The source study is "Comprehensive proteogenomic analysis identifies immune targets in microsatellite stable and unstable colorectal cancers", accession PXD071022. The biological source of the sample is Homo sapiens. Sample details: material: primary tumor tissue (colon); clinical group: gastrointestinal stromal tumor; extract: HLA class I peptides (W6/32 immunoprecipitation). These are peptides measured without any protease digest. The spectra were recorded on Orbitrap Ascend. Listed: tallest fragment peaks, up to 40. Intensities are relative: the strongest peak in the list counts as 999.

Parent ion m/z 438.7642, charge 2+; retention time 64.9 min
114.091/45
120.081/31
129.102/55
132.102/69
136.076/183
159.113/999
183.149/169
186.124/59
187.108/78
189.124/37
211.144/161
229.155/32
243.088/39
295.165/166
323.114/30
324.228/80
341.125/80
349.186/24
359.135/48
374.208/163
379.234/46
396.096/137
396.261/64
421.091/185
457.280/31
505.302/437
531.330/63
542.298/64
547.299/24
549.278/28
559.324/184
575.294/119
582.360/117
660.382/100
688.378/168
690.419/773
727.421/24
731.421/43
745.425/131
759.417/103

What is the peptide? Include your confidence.
SVGKPLYL
Assignment confidence: fairly confident, 95%
Other candidates: -

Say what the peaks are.
| m/z | ion |
|---|---|
| 132.102 | y1 |
| 295.165 | y2 |
| 505.302 | y4 |
| 690.419 | y6 |
| 187.108 | b2 |
| 582.360 | b6 |
| 745.425 | b7 |
| 114.091 | y1-H2O |
| 727.421 | b7-H2O |
| 159.113 | a2 |
| 183.149 | PL-CO internal |
| 186.124 | GK internal |
| 211.144 | PL internal |
| 374.208 | PLY internal |
| 396.261 | GKPL internal |
| 136.076 | Y immonium |

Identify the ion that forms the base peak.
The ion observed at m/z 159.113 is a2. It represents the first 2 residues (SV), charge 1+, minus CO.

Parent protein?
Integrator complex subunit 3 (INTS3, Q68E01), residues 648 to 655.

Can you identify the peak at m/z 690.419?
Ion: y6. m/z: 690.419. Corresponds to the last 6 residues (GKPLYL), charge 1+.

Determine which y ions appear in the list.
y1, y2, y4 and y6.